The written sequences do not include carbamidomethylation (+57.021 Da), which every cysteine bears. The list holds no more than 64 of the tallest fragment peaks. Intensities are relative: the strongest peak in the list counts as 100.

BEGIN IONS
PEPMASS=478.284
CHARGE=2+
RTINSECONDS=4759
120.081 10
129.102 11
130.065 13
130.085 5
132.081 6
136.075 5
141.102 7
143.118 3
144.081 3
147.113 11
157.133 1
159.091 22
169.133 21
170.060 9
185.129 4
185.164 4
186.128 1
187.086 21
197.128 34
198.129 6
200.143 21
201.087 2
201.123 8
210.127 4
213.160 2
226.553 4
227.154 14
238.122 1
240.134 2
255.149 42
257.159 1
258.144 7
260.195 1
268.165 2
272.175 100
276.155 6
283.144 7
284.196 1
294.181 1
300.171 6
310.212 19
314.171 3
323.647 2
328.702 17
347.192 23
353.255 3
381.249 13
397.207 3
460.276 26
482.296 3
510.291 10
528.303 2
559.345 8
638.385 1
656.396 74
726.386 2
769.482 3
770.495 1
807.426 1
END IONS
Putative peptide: WIPVIAEK
ID confidence: 99%
PTMs: none | Molecular formula: C47H74N10O11 | Bond coverage: 7 of 7 | Protein match: ABC-type dipeptide transport system, periplasmic component (Ferpe_0409, H9UAK6) | Position in protein: 71-78 | Termini: one end was not made by the enzyme
Peak annotations:
* 129.102 = y1-H2O
* 130.085 = y1-NH3
* 147.113 = y1
* 157.133 = int. IA-CO
* 159.091 = immonium W
* 169.133 = int. PV-CO
* 185.129 = int. IA
* 185.164 = int. VI-CO
* 197.128 = int. PV
* 198.129 = int. PV 13C
* 201.087 = int. AE
* 213.160 = int. VI
* 258.144 = y2-H2O
* 272.175 = a2
* 276.155 = y2
* 284.196 = int. VIA
* 300.171 = b2
* 310.212 = int. IPV
* 314.171 = int. IAE
* 328.702 = y6²⁺
* 347.192 = y3
* 381.249 = int. PVIA
* 460.276 = y4
* 510.291 = int. PVIAE
* 559.345 = y5
* 638.385 = y6-H2O
* 656.396 = y6
* 769.482 = y7

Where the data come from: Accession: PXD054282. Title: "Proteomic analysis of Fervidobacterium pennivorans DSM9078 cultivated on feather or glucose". Source organism: Fervidobacterium pennivorans DSM 9078. Sample details: strain: DSM 9078; genome: CP003260. Peptides were produced with trypsin as the protease. The mass spectrometer used for acquisition was Orbitrap Exploris 480.